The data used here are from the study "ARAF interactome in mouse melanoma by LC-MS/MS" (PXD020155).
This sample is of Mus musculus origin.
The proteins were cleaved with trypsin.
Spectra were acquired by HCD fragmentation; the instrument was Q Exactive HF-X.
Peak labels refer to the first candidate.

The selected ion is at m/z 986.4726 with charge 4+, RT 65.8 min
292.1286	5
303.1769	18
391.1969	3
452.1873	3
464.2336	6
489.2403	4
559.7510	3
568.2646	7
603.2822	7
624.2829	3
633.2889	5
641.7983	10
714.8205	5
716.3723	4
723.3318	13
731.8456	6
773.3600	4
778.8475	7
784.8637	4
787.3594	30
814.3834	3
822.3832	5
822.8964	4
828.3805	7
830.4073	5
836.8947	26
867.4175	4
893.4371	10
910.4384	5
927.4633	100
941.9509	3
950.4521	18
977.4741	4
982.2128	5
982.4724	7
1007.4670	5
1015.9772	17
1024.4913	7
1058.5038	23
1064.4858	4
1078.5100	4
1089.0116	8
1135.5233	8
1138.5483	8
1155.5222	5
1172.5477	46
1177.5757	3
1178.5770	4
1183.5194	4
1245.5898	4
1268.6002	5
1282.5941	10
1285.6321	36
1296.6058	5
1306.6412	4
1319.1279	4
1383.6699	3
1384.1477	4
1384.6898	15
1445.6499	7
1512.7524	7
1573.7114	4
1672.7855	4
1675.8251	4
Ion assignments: b9^2 (489.2403) | b14^2 (784.8637) | b8-18 (830.4073) | y19^2 (867.4175) | b9 (977.4741) | precursor-17^4 (982.2128) | precursor-17^4 M+1 (982.4724) | y22-17^2 (1015.9772) | y22^2 (1024.4913) | b10 (1078.5100) | y23^2 (1089.0116) | y24^2 (1138.5483) | b11 (1177.5757) | b11 M+1 (1178.5770) | y26^2 (1245.5898) | b12 (1306.6412) | y27^2 (1319.1279) | y28^2 (1383.6699)
Proposed peptide: YLRSVGDGETVEFDVVEGEKGAEAANVTGPGGVPVQGSK with a calcium ion in place of two protons (+37.947 Da); the site is not settled
Probability correct: 40%
Measured neutral mass: 3941.861 Da